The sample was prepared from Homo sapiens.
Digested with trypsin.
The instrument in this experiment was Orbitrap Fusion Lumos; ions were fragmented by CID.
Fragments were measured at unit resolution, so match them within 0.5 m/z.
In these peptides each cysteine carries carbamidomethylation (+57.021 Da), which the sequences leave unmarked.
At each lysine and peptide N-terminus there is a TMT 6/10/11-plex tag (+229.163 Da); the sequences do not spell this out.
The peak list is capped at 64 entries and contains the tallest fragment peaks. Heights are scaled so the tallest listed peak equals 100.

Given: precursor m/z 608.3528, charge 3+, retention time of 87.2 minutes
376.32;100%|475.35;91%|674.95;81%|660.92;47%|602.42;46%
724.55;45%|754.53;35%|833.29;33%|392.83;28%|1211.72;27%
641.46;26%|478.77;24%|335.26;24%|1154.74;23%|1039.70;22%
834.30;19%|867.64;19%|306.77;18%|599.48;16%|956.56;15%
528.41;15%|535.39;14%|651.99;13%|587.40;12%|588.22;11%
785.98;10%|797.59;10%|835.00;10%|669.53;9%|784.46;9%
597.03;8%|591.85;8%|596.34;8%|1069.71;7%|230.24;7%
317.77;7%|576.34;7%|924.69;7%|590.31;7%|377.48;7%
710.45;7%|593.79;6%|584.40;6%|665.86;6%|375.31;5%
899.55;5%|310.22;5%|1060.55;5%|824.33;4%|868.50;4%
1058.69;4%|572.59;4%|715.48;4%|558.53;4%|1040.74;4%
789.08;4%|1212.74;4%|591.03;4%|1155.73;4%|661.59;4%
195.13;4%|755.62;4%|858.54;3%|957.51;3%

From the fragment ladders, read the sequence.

The neutral mass calculated from the precursor m/z 608.3528 and charge 3+ is 1822.037 Da.

Reading the y ions from the C-terminus, with water plus a proton (19.018) as the start:
y1 376.32: +357.30 = K(+229.16)
y2 475.35: +99.03 = V
y4 669.53: +194.18 = a gap consistent with G + H, or P + P
y5 784.46: +114.93 = D
y6 899.55: +115.09 = D
y7 956.56: +57.01 = G
y8 1069.71: +113.15 = L/I
From the final y ion to the whole peptide (MH+): 753.33 = a gap, not read here

b series from the N-terminal end, starting value H+ (1.007):
b 528.41: +527.40 = a gap, not read here
b 641.46: +113.05 = L/I
b 754.53: +113.07 = L/I
b 867.64: +113.11 = L/I
b 924.69: +57.05 = G
b 1039.70: +115.01 = D
b 1154.74: +115.04 = D
b 1211.72: +56.98 = G
How far from the last b ion to MH+ minus water? 593.31 = a gap, not read here

Between the cleavages of b 1211.72 and y 475.35, by the precursor mass: 136.98 = H

Combined: [gap 527.40]LLLGDDGHVK. These steps give only the mass of each gap. L stands for leucine or isoleucine, which have the same mass.

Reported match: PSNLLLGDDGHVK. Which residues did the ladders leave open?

527.40 = (tmt)-PSN (calculated 527.291)
The peptide's calculated mass is 1822.035 Da.

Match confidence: very high, 99%
Annotation: y1 at 376.32, y2 at 475.35, y3++ at 306.77, y4 at 669.53, y4++ at 335.26, y5 at 784.46, y5++ at 392.83, y6 at 899.55, y7 at 956.56, y7++ at 478.77, y8 at 1069.71, y8++ at 535.39, y9++ at 591.85, b3 at 528.41, b4 at 641.46, b5 at 754.53, b6 at 867.64, b7 at 924.69, b8 at 1039.70, b9 at 1154.74, b10 at 1211.72, b11++ at 674.95, b12++ at 724.55, b12-H2O++ at 715.48, precursor-H2O+++ at 602.42, y1 M+1 at 377.48, b5 M+1 at 755.62, b6 M+1 at 868.50, y7 M+1 at 957.51, b8 M+1 at 1040.74, b9 M+1 at 1155.73, b10 M+1 at 1212.74